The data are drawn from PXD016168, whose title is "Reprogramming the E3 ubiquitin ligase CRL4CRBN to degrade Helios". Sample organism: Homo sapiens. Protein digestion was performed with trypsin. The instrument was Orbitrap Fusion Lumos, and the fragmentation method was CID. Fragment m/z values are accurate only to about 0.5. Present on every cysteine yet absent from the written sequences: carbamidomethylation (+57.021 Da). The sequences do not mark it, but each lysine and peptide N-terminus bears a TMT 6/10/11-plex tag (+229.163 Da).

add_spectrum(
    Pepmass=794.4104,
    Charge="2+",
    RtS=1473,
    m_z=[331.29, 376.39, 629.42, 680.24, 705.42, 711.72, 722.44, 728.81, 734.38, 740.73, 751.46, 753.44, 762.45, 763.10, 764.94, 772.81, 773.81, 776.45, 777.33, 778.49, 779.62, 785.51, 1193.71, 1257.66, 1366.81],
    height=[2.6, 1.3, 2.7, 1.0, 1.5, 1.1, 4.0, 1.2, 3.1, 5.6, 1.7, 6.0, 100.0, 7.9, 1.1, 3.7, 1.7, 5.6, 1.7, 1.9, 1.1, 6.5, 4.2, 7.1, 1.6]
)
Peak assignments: 376.39 y1, 1257.66 y10, 629.42 y10^2, 331.29 b1, 762.45 a6, 785.51 prec-H2O^2
Assignment: TPSSGMSSTM(ox)K, leaning, 70%; else TPSSGM(ox)SSTMK, doubtful, 20%
From protein: E3 ubiquitin-protein ligase UBR4 (UBR4, Q5T4S7) | Location: 1731-1741 | Taxon: Homo sapiens